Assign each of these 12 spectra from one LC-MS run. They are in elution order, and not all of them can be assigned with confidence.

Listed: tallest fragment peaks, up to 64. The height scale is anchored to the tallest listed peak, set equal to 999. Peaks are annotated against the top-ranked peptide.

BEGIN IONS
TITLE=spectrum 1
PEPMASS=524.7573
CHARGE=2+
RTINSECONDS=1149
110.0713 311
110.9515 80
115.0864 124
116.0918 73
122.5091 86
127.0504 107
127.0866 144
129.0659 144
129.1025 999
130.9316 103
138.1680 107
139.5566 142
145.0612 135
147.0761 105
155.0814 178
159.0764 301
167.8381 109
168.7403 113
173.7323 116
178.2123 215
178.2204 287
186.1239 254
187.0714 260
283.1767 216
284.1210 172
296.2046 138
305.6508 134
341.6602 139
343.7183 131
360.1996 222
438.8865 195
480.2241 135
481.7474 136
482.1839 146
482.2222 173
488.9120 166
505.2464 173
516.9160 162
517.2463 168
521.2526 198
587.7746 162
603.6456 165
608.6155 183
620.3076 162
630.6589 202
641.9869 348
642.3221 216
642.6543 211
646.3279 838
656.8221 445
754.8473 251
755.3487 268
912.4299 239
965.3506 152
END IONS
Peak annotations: nothing assigned
What it could be: no reliable match

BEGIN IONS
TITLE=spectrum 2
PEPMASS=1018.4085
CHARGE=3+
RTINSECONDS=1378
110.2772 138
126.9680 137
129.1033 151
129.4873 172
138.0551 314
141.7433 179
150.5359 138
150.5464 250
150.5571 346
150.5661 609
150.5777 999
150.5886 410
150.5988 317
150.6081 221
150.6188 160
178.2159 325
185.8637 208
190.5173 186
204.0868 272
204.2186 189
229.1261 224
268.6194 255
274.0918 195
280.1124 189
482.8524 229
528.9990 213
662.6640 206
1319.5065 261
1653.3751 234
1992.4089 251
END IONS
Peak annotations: nothing assigned
What it could be: unknown

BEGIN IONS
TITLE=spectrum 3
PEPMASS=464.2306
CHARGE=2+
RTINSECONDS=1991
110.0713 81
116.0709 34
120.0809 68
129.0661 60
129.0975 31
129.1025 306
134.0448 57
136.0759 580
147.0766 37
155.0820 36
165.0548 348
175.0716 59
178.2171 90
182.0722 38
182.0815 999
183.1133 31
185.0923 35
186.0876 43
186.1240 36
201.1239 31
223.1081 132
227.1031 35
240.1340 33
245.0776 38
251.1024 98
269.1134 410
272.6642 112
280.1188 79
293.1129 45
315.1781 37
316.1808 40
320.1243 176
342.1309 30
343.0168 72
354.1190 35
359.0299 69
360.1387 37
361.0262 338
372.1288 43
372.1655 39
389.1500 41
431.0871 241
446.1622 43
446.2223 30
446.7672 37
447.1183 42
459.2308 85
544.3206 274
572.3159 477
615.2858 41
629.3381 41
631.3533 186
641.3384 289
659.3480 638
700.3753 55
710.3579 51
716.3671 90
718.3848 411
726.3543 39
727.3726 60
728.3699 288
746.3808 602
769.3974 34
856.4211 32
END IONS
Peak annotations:
mz,ion
182.08,y1 +Y
269.11,y2 +S
856.42,y8
315.18,b3 +ASR
459.23,b5 +GS
572.32,b6 +L
659.35,b7 +S
746.38,b8 +S
251.10,y2-H2O
641.34,b7-H2O
728.37,b8-H2O
544.32,a6
631.35,a7
718.38,a8
147.08,int SS-CO
175.07,int SS
183.11,int SL-H2O
201.12,int SL
136.08,imm Y
What it could be:
1. ASRGSLSSY (0.98)

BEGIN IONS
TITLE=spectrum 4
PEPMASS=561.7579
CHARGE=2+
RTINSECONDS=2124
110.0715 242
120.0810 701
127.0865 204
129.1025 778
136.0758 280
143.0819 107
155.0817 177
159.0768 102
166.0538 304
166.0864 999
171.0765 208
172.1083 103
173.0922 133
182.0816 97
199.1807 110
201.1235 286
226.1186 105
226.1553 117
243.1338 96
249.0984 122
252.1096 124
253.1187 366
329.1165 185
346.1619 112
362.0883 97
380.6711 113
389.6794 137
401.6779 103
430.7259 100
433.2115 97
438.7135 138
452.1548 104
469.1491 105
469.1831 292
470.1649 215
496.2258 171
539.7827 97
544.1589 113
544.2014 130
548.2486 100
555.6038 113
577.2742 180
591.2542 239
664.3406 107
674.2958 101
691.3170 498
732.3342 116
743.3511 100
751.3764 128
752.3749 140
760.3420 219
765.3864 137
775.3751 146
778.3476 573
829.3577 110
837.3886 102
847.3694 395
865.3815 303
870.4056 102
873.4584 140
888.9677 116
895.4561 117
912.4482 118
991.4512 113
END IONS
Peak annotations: nothing assigned
What it could be: no peptide assigned

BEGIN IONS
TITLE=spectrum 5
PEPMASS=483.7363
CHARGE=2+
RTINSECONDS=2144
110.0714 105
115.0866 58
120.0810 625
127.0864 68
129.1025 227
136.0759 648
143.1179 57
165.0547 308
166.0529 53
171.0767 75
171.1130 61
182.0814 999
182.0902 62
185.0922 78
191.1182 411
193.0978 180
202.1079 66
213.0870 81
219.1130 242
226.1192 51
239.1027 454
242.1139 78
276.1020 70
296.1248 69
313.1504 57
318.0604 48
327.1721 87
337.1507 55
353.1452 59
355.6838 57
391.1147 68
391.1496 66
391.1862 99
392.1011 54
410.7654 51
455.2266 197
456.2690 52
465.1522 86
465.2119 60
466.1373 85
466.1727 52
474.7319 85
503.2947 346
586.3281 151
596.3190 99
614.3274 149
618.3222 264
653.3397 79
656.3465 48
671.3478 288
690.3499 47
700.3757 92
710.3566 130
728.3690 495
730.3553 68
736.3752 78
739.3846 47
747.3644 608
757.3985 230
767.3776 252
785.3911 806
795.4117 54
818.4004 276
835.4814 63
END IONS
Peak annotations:
mz,ion
182.08,y1 +Y
239.10,y2 +G
296.12,y3 +G
353.15,y4 +G
614.33,b7
671.35,b8 +G
728.37,b9 +G
785.39,b10 +G
596.32,b7-H2O
653.34,b8-H2O
327.17,b8-H2O^2
710.36,b9-H2O
355.68,b9-H2O^2
767.38,b10-H2O
586.33,a7
700.38,a9
757.40,a10
474.73,precursor-H2O^2
143.12,int GL-CO
171.11,int GL
136.08,imm Y
What it could be:
1. NGLSKGGGGGY (0.90)
Probably mixed in: FAEDGARTV, 2+, precursor 483.24. Ions: b2 219.11, y5 503.29, y6 618.32, y7 747.36, y8 818.40

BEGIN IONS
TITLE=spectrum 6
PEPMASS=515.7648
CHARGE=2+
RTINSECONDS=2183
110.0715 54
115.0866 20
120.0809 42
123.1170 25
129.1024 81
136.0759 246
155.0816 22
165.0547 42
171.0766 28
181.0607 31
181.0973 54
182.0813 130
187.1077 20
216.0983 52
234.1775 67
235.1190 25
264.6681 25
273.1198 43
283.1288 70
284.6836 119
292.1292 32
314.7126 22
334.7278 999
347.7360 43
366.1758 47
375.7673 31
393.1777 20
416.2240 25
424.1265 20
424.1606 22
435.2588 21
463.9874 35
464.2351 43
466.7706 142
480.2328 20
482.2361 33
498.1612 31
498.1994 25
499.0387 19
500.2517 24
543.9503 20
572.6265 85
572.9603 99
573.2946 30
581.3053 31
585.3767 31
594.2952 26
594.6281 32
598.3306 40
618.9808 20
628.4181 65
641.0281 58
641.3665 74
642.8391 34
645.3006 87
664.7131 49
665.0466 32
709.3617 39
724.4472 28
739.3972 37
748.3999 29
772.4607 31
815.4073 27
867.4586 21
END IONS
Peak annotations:
mz,ion
182.08,y1 +Y
283.13,y2 +T
739.40,y6
867.46,y7 +Q
292.13,b2 +YQ
748.40,b6
393.18,y3-H2O
416.22,b7-H2O^2
136.08,imm Y
What it could be:
1. YQKSLQTY (0.60)

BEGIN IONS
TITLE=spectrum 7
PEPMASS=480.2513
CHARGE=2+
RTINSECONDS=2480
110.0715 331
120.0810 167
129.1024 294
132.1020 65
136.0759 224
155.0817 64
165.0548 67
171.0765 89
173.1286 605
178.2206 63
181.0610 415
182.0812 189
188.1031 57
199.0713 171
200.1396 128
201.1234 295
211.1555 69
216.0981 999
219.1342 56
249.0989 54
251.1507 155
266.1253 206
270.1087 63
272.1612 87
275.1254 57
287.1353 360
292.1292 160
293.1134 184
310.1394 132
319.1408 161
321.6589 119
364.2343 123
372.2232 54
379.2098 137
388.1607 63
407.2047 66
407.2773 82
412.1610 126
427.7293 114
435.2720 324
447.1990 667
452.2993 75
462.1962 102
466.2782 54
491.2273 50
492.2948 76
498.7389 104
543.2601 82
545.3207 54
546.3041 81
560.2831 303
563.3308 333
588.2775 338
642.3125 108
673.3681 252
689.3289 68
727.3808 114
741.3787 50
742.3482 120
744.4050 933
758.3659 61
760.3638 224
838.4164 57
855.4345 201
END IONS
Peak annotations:
mz,ion
182.08,y1 +Y
310.14,y2 +Q
447.20,y3 +H
560.28,y4 +I
673.37,y5 +I
744.41,y6 +A
216.10,b2 +SQ
287.14,b3 +A
292.13,y2-H2O
293.11,y2-NH3
543.26,y4-NH3
727.38,y6-NH3
855.43,y7-NH3
199.07,b2-NH3
270.11,b3-NH3
188.10,a2
251.15,int IH
266.13,int HQ
364.23,int IIH
379.21,int IHQ
435.27,int AIIH
492.29,int IIHQ
110.07,imm H
136.08,imm Y
What it could be:
1. SQAIIHQY (0.98)

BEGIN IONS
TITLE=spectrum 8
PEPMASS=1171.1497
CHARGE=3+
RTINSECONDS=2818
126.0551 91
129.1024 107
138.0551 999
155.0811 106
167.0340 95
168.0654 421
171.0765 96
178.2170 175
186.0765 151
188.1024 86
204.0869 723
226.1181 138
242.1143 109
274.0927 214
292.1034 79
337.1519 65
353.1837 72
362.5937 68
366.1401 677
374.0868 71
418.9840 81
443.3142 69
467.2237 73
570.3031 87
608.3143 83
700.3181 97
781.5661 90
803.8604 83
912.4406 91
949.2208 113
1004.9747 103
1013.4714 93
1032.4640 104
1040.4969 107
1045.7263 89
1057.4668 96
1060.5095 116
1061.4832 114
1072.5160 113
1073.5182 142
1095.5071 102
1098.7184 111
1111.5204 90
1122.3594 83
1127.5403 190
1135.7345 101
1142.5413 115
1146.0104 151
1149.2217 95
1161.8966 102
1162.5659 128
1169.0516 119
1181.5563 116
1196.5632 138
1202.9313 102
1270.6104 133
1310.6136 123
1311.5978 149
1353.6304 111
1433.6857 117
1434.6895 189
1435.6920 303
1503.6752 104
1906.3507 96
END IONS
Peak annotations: nothing assigned
What it could be: no peptide assigned

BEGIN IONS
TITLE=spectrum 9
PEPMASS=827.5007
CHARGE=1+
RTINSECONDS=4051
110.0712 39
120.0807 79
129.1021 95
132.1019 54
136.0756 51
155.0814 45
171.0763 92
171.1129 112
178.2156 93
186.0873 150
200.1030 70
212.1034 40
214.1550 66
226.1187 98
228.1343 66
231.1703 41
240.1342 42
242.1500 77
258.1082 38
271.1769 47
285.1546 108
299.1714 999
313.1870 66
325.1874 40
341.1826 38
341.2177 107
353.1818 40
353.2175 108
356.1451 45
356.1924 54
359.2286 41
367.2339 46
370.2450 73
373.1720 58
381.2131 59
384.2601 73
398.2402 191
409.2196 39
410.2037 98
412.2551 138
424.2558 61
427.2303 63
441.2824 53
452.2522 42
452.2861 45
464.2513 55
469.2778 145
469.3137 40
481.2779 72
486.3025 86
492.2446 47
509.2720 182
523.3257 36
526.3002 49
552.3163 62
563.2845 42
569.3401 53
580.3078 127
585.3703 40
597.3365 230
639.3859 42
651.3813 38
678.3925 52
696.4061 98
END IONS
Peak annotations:
mz,ion
132.10,y1 +L
231.17,y2 +V
359.23,y3 +Q
171.11,b2 +VA
299.17,b3 +Q
412.26,b4 +L
469.28,b5 +G
597.34,b6 +Q
696.41,b7 +V
341.22,y3-H2O
398.24,y4-H2O
452.25,b5-NH3
580.31,b6-NH3
678.39,b7-H2O
271.18,a3
384.26,a4
441.28,a5
569.34,a6
285.15,int GQV
313.19,int AQL
427.23,int QLGQ
What it could be:
1. VAQLGQVL (0.65)
2. LGLNAGAVI (0.20)
3. GALGLGGAVL (0.05)
More than one peptide fits the precursor and some of the fragments.

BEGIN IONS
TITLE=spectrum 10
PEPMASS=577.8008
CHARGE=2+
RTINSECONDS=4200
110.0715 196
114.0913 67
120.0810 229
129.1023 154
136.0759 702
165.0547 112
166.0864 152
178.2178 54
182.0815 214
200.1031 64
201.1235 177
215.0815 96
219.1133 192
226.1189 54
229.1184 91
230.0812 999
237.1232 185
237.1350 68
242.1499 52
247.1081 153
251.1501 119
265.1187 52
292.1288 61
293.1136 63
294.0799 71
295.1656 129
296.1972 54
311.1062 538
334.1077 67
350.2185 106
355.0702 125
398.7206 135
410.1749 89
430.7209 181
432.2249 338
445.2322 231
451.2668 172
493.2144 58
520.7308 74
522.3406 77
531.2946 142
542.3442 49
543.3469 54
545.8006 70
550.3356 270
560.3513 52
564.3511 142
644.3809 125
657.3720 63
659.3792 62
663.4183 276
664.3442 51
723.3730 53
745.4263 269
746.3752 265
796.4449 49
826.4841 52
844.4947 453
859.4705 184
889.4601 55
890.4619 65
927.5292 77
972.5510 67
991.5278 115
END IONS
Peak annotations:
mz,ion
182.08,y1 +Y
295.17,y2 +I
432.22,y3 +H
531.29,y4 +V
644.38,y5 +I
745.43,y6 +T
844.49,y7 +V
991.53,y8 +M[+15.9949]
311.11,b2 +YM[+15.9949]
410.17,b3 +V
723.37,b6 +TIV
430.72,b7^2 +H
826.48,y7-H2O
927.53,y8-CH4SO
247.11,b2-CH4SO
493.21,b4-H2O
659.38,b6-CH4SO
545.80,precursor-CH4SO^2
350.22,int IVH
451.27,int TIVH
110.07,imm H
136.08,imm Y
What it could be:
1. YM[+15.9949]VTIVHIY (0.99)

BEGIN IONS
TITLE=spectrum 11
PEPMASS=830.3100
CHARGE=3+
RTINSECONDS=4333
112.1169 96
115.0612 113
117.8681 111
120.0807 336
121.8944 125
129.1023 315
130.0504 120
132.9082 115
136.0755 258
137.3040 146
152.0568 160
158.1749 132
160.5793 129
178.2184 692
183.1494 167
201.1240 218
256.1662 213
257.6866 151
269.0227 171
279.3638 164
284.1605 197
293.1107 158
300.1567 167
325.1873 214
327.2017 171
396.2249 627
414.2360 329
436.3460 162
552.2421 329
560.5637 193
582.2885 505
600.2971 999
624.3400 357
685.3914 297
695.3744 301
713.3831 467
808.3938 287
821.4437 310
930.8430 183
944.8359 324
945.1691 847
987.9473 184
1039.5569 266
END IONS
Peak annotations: nothing assigned
What it could be: unknown

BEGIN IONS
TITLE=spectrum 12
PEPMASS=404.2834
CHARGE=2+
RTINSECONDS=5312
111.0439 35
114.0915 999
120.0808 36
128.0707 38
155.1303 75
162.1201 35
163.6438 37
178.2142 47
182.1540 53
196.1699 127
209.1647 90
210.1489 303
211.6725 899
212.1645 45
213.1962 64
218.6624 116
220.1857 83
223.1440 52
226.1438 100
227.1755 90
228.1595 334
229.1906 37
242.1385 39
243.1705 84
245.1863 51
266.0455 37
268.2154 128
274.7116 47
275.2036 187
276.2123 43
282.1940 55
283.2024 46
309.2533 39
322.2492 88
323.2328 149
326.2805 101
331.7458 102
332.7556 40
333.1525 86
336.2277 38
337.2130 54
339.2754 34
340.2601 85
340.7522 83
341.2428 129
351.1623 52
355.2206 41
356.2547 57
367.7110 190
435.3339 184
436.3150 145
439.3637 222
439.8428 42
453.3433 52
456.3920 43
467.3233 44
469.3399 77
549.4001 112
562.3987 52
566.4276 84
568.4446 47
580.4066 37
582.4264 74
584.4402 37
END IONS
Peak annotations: nothing assigned
What it could be: no reliable match

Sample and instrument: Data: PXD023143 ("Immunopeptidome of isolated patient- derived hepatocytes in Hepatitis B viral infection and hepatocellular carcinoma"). The biological source of the sample is Homo sapiens. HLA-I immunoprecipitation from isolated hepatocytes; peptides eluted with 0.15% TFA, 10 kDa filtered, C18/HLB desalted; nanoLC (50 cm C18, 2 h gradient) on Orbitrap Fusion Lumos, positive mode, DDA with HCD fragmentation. Conditions of this sample: extract: HLA-I bound peptides (immunoprecipitation). No protease digestion was performed before the peptides were measured. MS/MS on Orbitrap Fusion Lumos, fragmentation by HCD.